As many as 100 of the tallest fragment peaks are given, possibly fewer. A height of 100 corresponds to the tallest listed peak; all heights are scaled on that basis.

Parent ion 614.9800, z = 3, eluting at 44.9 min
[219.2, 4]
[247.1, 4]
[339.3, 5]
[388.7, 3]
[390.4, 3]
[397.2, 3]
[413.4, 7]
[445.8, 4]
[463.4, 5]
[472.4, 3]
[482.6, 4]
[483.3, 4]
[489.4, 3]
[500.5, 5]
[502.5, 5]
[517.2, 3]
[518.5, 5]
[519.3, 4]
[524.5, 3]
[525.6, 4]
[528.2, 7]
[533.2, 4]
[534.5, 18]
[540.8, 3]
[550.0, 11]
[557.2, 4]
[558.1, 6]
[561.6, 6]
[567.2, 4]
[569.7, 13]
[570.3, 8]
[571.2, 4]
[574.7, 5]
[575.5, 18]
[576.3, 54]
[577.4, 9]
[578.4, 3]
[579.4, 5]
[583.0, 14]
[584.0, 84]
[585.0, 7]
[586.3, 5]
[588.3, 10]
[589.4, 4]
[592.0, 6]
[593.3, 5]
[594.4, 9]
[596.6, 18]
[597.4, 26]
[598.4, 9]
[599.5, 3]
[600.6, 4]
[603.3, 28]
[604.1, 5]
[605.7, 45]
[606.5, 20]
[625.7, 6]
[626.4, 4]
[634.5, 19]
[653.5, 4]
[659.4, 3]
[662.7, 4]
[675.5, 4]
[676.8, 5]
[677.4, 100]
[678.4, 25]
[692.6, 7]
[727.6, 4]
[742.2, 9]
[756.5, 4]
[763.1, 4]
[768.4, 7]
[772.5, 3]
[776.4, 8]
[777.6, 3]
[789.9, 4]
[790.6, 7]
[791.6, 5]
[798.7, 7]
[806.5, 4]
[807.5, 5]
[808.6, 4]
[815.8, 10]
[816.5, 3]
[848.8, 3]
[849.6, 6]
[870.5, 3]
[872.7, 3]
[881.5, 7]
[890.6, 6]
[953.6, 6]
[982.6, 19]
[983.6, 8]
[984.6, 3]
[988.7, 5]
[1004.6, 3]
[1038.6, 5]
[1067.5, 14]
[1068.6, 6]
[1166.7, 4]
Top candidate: KVNFVSDYNVTGEAATK
Est. probability: 99%
Lower-ranked matches: none
Chemical formula: C81H127N21O28
Calculated monoisotopic mass: 1841.9159 Da
Bond coverage: 8 of 16
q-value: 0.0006
Residues the ladder does not order: K1-F4, D7-Y8, G12-E13, A14-K17
Peak assignments:
ion	m/z
y4	390.4
y6	576.3
y7	677.4
y8	776.4
y9	890.6
b4	489.4
b5	588.3
b6	675.5
b8	953.6
b9	1067.5
b9(2+)	534.5
b10	1166.7
b10(2+)	584.0
b11(2+)	634.5
b5-H2O	570.3
b5-H2O M+1	571.2
y6 M+1	577.4
b5 M+1	589.4
y7 M+1	678.4
y8 M+1	777.6
b9 M+1	1068.6

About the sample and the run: Digested with trypsin. Fragmentation was carried out by CID. Fragments were measured at unit resolution, so match them within 0.5 m/z.